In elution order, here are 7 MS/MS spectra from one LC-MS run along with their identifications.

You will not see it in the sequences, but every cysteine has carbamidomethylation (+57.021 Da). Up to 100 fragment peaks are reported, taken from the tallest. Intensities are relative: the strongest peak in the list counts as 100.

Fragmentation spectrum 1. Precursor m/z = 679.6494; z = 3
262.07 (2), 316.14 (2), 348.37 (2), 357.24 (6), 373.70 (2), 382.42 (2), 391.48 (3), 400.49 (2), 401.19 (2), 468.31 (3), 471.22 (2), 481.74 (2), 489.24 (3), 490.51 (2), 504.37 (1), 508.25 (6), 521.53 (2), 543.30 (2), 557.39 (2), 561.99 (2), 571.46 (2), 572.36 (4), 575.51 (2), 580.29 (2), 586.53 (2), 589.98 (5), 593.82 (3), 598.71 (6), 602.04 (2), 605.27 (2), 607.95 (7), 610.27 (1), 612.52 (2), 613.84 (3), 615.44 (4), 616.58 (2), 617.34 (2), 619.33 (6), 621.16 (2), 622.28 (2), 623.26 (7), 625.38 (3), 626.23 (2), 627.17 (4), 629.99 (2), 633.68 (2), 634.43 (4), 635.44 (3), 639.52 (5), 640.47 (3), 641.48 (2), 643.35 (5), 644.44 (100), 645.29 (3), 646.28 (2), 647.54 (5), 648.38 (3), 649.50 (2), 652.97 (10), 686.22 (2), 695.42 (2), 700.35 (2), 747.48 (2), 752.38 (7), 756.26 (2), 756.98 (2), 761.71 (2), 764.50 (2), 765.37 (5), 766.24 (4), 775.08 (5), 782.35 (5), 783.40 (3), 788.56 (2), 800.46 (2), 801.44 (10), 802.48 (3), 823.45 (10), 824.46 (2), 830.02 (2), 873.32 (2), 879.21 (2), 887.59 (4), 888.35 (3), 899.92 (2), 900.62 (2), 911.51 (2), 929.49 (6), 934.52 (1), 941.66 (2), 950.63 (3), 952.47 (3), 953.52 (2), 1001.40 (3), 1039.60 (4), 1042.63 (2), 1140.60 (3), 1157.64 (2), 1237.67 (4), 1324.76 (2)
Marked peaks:
508.25 → y4
623.26 → y5
752.38 → y6
823.45 → y7
952.47 → y8
1039.60 → y9
1140.60 → y10
1237.67 → y11
619.33 → y11++
775.08 → y14++
950.63 → y17++
489.24 → b4
800.46 → b7
607.95 → b11++
643.35 → b12++
765.37 → b14++
782.35 → b7-H2O
783.40 → b7-H2O iso1
824.46 → y7 iso1
953.52 → y8 iso1
Plausible peptides:
1. HTLHHSSPTSEAEDFVSR	0.99
Molecular formula: C86H129N27O31
Calculated monoisotopic mass: 2035.9348 Da
Cleavages seen: 10 of 17

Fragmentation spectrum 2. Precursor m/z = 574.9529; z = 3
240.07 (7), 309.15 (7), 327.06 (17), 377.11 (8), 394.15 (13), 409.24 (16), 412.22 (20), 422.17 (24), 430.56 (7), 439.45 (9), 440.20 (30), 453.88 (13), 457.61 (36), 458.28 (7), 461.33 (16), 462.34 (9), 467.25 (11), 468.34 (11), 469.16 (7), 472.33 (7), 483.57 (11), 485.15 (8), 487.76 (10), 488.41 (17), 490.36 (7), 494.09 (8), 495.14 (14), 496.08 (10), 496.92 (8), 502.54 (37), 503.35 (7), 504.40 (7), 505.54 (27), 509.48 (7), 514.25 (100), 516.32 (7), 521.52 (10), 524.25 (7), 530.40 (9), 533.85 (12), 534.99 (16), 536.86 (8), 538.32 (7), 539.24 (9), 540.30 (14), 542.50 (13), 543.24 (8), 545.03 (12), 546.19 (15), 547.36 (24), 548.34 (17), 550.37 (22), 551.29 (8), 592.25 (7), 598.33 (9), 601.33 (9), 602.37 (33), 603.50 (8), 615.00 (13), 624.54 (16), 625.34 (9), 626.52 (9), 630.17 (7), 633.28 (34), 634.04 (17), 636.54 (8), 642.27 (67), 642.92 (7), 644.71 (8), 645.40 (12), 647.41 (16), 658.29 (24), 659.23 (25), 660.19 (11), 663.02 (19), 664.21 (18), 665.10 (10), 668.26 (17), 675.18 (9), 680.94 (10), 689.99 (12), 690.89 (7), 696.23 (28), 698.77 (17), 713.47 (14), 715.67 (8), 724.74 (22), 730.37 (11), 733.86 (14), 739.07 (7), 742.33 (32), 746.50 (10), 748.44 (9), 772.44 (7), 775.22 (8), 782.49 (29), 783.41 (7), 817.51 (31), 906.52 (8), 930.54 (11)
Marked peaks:
602.37 → y5
730.37 → y6
817.51 → y7
409.24 → y7++
930.54 → y8
514.25 → y9++
642.27 → y11++
698.77 → y12++
742.33 → y13++
240.07 → b2
327.06 → b3
440.20 → b4
696.23 → b6
906.52 → b8
453.88 → b8++
746.50 → b13++
309.15 → b3-H2O
422.17 → b4-H2O
488.41 → y4 or b9-H2O++
603.50 → y5 iso1
Plausible peptides:
1. (-17.03)-QQSLQQPLSQNQQGR	0.99
Molecular formula: C70H115N25O26
Calculated monoisotopic mass: 1721.8445 Da
Cleavages seen: 9 of 14

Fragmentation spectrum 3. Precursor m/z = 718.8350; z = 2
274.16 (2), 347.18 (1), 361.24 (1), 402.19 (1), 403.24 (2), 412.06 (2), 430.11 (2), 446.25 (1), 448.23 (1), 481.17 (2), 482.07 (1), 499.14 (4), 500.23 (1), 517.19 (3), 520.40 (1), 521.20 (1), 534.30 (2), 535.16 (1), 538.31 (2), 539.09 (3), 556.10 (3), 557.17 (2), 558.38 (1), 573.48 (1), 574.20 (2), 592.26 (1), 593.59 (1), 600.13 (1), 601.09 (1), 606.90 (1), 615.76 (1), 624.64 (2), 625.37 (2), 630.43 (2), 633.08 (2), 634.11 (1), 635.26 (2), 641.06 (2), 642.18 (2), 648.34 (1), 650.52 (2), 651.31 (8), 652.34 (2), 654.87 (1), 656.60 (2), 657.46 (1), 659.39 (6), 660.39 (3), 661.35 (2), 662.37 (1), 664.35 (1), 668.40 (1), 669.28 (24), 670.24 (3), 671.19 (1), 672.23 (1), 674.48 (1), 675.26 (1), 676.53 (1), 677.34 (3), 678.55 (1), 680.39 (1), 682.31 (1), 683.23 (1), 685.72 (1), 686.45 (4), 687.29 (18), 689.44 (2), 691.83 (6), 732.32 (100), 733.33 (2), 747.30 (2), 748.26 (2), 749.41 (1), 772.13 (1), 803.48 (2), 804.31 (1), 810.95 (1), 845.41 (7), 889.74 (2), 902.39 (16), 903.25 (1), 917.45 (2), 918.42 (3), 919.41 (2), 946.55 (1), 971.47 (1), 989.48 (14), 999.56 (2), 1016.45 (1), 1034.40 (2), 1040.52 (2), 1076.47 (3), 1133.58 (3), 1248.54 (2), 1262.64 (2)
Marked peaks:
274.16 → y2
403.24 → y3
534.30 → y4
635.26 → y5
732.32 → y6
845.41 → y7
902.39 → y8
989.48 → y9
1076.47 → y10
1133.58 → y11
574.20 → b7-H2O
687.29 → b8-H2O
677.34 → a8
733.33 → y6 iso1
903.25 → y8 iso1
Plausible peptides:
1. STDGSSGLPTMEVR	0.99
Molecular formula: C57H97N17O24S
Calculated monoisotopic mass: 1435.6613 Da
Cleavages seen: 10 of 13
From protein: Netrin receptor UNC5A (Unc5a, Q8K1S4)
Taxon: Mus musculus

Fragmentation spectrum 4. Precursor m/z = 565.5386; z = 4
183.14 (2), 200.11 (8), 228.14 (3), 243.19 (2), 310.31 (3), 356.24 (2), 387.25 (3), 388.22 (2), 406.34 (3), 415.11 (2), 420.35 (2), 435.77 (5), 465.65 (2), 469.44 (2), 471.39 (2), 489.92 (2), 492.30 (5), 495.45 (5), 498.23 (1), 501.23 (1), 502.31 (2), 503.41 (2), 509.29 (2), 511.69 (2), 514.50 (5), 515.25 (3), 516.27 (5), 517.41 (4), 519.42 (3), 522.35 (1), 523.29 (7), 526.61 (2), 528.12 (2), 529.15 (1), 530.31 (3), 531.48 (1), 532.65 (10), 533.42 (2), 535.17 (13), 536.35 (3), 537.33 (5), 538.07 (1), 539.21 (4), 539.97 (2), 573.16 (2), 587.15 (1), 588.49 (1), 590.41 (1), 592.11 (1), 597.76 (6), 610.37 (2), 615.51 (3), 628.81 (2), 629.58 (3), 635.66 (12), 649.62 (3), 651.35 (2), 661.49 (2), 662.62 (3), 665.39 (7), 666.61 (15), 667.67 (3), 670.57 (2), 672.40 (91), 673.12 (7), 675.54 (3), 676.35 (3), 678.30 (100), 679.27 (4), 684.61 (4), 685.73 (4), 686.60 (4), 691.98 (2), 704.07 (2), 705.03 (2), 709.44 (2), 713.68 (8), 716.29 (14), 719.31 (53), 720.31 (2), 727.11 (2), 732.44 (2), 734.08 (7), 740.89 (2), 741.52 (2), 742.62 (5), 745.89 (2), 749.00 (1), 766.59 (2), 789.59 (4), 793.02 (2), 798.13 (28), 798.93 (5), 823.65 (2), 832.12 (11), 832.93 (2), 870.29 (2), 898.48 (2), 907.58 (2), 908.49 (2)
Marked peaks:
310.31 → y2
665.39 → y5
832.12 → y14++
635.66 → y16+++
678.30 → y17+++
228.14 → b2
356.24 → b3
798.13 → b14++
532.65 → b14+++
535.17 → y4-NH3
200.11 → a2
672.40 → y17-H2O+++ or y17-NH3+++
536.35 → y4-NH3 iso1
Plausible peptides:
1. NIQIKPMSTHMANQINQYK	0.95
Molecular formula: C97H159N29O29S2
Calculated monoisotopic mass: 2258.1300 Da
Cleavages seen: 5 of 18

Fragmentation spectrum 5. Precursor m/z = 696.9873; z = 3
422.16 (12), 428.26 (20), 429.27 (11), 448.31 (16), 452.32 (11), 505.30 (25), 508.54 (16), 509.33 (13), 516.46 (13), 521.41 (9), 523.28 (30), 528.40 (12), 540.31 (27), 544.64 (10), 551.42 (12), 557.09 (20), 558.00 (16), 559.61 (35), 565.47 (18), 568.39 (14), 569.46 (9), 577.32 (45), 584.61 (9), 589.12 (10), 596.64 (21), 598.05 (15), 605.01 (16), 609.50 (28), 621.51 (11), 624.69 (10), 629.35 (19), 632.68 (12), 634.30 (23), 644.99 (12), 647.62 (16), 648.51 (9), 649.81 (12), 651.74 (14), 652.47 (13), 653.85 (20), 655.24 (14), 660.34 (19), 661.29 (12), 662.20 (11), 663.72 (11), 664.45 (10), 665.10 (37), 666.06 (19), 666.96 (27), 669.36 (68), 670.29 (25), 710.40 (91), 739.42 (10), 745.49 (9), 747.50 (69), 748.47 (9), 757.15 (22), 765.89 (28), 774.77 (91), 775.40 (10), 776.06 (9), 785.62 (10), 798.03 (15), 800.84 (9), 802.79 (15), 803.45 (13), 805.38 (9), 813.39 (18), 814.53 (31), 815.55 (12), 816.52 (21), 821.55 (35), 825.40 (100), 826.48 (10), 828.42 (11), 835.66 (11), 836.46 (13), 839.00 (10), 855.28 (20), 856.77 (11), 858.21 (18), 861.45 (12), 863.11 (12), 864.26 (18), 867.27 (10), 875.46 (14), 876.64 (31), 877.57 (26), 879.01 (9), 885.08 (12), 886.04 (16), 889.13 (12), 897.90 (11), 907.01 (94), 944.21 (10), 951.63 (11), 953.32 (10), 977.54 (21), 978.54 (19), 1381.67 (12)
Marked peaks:
448.31 → y3
577.32 → y4
747.50 → y6
876.64 → y7
559.61 → y9++
609.50 → y10++
666.96 → y11++
710.40 → y12++
774.77 → y13++
825.40 → y14++
907.01 → y15++
821.55 → b14++
422.16 → b3-H2O
523.28 → b4-H2O
757.15 → b13++ or b6
748.47 → y6 iso1
Plausible peptides:
1. EFYTESDVNKEGLECLR	0.99
Molecular formula: C89H137N23O33S
Calculated monoisotopic mass: 2087.9470 Da
Cleavages seen: 11 of 16

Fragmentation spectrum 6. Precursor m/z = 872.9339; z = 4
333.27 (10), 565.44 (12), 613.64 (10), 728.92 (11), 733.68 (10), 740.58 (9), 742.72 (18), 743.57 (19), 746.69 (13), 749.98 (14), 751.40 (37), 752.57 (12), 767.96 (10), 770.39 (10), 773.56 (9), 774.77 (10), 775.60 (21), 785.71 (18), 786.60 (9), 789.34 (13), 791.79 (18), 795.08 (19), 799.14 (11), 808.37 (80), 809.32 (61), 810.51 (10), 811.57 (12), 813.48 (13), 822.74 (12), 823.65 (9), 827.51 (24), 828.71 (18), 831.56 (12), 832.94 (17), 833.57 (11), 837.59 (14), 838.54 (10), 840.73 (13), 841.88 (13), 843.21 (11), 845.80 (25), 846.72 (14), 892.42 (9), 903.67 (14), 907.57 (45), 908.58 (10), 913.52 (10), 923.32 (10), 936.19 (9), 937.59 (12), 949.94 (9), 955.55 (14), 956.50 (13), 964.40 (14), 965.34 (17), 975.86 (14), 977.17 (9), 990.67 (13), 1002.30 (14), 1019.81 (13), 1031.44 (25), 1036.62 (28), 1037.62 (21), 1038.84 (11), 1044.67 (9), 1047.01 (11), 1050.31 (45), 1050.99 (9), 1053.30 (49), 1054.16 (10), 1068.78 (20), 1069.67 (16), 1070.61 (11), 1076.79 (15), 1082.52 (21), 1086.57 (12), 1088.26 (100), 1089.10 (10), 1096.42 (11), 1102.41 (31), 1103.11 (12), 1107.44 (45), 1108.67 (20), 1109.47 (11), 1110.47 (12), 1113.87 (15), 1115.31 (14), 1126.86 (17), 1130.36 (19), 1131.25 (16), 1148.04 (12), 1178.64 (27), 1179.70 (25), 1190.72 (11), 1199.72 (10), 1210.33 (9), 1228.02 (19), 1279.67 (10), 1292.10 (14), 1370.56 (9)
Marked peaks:
333.27 → y3
565.44 → y5
751.40 → y6
808.37 → y7
907.57 → y8
1036.62 → y9
1107.44 → y10
1178.64 → y11
1102.41 → y20++
1050.31 → y30+++
1088.26 → y31+++
1053.30 → b30+++ or y19++
752.57 → y6 iso1
908.58 → y8 iso1
1037.62 → y9 iso1
1179.70 → y11 iso1
Plausible peptides:
1. INNGSSQADGTLKPVDEKEEVVAAEVGWMTSVK	0.90
Molecular formula: C149H242N40O54S
Calculated monoisotopic mass: 3487.7141 Da
Cleavages seen: 11 of 32

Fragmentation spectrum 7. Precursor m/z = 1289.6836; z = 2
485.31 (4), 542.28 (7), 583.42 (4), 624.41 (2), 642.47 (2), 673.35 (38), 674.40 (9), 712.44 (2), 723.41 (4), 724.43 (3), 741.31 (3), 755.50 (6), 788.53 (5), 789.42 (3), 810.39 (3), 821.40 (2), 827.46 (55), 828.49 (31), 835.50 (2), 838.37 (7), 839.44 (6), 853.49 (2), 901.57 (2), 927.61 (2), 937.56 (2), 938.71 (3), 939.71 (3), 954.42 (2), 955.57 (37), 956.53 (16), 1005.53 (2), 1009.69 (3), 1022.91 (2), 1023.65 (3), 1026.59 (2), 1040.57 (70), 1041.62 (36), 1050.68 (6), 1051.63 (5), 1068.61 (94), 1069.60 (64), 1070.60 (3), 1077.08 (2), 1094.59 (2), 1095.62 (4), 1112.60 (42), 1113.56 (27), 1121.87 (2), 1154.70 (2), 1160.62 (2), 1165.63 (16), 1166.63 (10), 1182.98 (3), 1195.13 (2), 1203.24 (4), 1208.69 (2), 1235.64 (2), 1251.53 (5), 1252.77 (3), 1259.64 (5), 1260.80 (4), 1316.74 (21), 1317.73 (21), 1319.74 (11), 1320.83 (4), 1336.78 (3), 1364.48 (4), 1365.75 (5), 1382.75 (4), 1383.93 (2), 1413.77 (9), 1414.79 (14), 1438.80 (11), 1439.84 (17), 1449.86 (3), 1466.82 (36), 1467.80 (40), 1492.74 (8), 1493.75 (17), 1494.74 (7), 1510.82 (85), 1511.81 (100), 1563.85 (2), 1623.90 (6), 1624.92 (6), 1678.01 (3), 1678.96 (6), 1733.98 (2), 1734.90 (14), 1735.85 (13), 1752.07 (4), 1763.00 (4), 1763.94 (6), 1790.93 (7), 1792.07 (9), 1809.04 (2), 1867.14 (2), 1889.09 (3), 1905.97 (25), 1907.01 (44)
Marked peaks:
485.31 → y4
542.28 → y5
673.35 → y6
788.53 → y7
901.57 → y8
1112.60 → y10
1259.64 → y11
1316.74 → y12
1413.77 → y13
1510.82 → y14
1623.90 → y15
1752.07 → y16
583.42 → b5
712.44 → b6
827.46 → b7
955.57 → b8
1068.61 → b9
1165.63 → b10
1319.74 → b12
1466.82 → b13
1563.85 → b14
1678.01 → b15
1790.93 → b16
1905.97 → b17
1094.59 → y10-H2O
1095.62 → y10-NH3
1492.74 → y14-H2O
1493.75 → y14-NH3
1733.98 → y16-H2O
1734.90 → y16-NH3
810.39 → b7-NH3
937.56 → b8-H2O
1050.68 → b9-H2O
1449.86 → b13-NH3
1040.57 → a9
1438.80 → a13
1763.00 → a16
674.40 → y6 iso1
789.42 → y7 iso1
828.49 → b7 iso1
956.53 → b8 iso1
1069.60 → b9 iso1
1113.56 → y10 iso1
1166.63 → b10 iso1
1260.80 → y11 iso1
1317.73 → y12 iso1
1320.83 → b12 iso1
1467.80 → b13 iso1
1494.74 → y14-NH3 iso1
1511.81 → y14 iso1
1624.92 → y15 iso1
1735.85 → y16-NH3 iso1
1792.07 → b16 iso1
Plausible peptides:
1. LTVLREDQLPPGFPNIDMGPQLK	0.99
Molecular formula: C116H188N30O34S
Calculated monoisotopic mass: 2577.3625 Da
Cleavages seen: 15 of 22

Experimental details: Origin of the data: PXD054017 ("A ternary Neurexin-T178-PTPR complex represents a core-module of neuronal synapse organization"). The study's record names Mus musculus and Rattus norvegicus. Multi-epitope affinity purifications with many antibodies against synaptic proteins, using solubilized mouse brain membranes, were analysed by label-free MS to map trans-synaptic protein networks; IgG and target-knockout APs serve as negative controls. Knockdown of the tetraspanin T178B in cultured neurons tested its role in the Neurexin-T178-PTPR core module. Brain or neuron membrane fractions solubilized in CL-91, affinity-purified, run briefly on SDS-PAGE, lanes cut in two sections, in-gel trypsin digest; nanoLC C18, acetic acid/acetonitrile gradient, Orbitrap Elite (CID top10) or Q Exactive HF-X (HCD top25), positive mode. Conditions of this sample: material: brain membrane fraction; treatment: affinity purification with anti-PTPRS; method: Orbitrap Elite, CID top10. Cleaved with trypsin. Fragmentation = CID. Expect fragment mass errors of up to 0.5 m/z.